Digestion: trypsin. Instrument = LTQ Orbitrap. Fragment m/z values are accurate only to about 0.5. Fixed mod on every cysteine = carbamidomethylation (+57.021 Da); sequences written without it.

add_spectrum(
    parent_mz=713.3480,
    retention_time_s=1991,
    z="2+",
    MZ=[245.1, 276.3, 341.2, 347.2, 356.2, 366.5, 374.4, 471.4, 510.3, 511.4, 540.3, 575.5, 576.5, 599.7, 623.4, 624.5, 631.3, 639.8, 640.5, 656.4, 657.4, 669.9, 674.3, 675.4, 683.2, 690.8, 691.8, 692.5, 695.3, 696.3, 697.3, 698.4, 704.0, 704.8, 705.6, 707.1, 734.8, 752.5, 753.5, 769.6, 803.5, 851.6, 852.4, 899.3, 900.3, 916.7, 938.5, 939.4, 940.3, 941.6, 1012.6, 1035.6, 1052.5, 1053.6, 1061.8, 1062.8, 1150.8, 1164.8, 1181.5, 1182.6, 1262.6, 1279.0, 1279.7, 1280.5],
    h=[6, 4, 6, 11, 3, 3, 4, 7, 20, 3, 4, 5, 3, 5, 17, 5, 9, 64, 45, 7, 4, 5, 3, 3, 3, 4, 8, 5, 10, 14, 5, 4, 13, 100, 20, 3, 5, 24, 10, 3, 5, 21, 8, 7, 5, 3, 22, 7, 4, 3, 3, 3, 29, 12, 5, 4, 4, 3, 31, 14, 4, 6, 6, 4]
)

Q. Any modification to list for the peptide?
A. Modifications to report: none.

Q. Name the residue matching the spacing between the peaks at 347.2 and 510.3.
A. Subtraction gives 163.1, which matches the residue mass of tyrosine (Y) (163.1).

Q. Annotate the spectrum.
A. y2 at 276.3 | y3 at 347.2 | y4 at 510.3 | y5 at 623.4 | y6 at 752.5 | y7 at 851.6 | y8 at 938.5 | y9 at 1052.5 | y10 at 1181.5 | y11²⁺ at 639.8 | b2 at 245.1 | b6 at 674.3 | b7 at 803.5 | b11 at 1279.7 | y9-NH3 at 1035.6 | b3-H2O at 356.2 | b6-H2O at 656.4 | b8-NH3 at 899.3 | b11-NH3 at 1262.6 | p-H2O²⁺ at 704.8 | y4 13C at 511.4 | y5 13C at 624.5 | y6 13C at 753.5 | y7 13C at 852.4 | b8-NH3 13C at 900.3 | y8 13C at 939.4 | y9 13C at 1053.6 | y10 13C at 1182.6

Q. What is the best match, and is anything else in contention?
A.
- FPENSVELYAEK (0.95)

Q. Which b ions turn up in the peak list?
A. b2, b6, b7 and b11.

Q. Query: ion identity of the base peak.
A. m/z 704.8 = p-H2O²⁺; the whole peptide after loss of water.

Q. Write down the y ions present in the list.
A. y2, y3, y4, y5, y6, y7, y8, y9, y10 and y11.